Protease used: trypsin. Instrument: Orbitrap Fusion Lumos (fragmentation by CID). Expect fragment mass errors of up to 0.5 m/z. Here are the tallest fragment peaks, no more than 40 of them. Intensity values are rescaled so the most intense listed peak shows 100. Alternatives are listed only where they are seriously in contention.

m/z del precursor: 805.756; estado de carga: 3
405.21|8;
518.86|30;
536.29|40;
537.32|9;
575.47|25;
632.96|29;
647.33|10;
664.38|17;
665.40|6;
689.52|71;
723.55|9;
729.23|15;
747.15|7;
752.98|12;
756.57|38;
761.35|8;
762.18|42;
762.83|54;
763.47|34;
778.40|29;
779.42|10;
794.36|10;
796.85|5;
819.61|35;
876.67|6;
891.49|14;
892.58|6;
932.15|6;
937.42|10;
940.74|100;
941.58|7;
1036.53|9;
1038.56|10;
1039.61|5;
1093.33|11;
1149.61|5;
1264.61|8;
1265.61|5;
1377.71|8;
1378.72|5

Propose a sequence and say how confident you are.
(tmt)-ISSC(cam)MEVLDLFLNQPHAVL - secure, 99%

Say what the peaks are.
518.86 b7²⁺; 536.29 y5; 537.32 y5 13C; 575.47 b8²⁺; 632.96 b9²⁺; 647.33 y6-NH3; 664.38 y6; 665.40 y6 13C; 689.52 b10²⁺; 761.35 y7-NH3; 762.83 b11²⁺; 778.40 y7; 779.42 y7 13C; 819.61 b12²⁺; 876.67 b13²⁺; 891.49 y8; 892.58 y8 13C; 937.42 b6; 940.74 b14²⁺; 1036.53 b7; 1038.56 y9; 1039.61 y9 13C; 1093.33 b17²⁺; 1149.61 b8; 1264.61 b9; 1265.61 b9 13C; 1377.71 b10; 1378.72 b10 13C

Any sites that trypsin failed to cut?
No.